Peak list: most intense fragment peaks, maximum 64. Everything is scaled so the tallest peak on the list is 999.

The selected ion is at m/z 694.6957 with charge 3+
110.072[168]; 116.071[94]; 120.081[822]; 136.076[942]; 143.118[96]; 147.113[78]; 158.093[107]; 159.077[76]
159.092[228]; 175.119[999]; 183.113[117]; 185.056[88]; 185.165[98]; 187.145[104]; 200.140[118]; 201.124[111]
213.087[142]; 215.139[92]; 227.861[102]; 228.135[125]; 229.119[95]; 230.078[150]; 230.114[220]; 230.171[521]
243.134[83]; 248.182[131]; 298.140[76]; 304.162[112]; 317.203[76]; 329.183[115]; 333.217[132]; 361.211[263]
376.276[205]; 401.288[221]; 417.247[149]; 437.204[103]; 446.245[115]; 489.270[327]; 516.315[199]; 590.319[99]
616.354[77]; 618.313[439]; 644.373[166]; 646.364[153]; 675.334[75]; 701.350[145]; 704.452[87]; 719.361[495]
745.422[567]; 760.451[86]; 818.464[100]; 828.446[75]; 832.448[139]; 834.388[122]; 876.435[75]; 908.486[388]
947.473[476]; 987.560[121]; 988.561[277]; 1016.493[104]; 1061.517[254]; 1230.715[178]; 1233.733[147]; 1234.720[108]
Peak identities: 136.08 = imm(Y); 158.09 = y1-NH3+; 175.12 = y1+; 187.15 = int TL-CO; 200.14 = int NL-CO; 201.12 = int LD-CO; 215.14 = int TL; 228.14 = int NL; 229.12 = int LD; 230.08 = int DN; 230.11 = int TQ; 230.17 = cleaved tag; 243.13 = int IE; 304.16 = y2+; 329.18 = int TQV; 333.22 = a1+; 361.21 = b1+; 417.25 = y3+; 489.27 = b2+; 516.32 = y4+; 590.32 = a3+; 618.31 = b3+; 644.37 = y5+; 701.35 = b4-H2O+; 719.36 = b4+; 745.42 = y6+; 832.45 = b5+; 908.49 = y7+; 947.47 = b6+; 1061.52 = b7+
Candidate: [TMT6plex]-MQETLDNLYTQVIER (99%)
PTMs: a TMT 6/10/11-plex tag on the N-terminus
Bonds covered: 14 of 14
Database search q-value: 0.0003
Source protein: Transcription initiation factor TFIID subunit 7 (Taf7, Q9VHY5)
Organism: Drosophila melanogaster
Residues the ladder does not order: none

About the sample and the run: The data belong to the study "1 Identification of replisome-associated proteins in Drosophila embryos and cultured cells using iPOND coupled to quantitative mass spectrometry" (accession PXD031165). Sampled organism(s): Drosophila melanogaster. Sample details: extract: iPOND streptavidin pull-down of EdU-labelled nascent chromatin; multiplexed conditions: EdU pulse and thymidine chase replicates. Protein digestion was performed with trypsin. These are HCD spectra.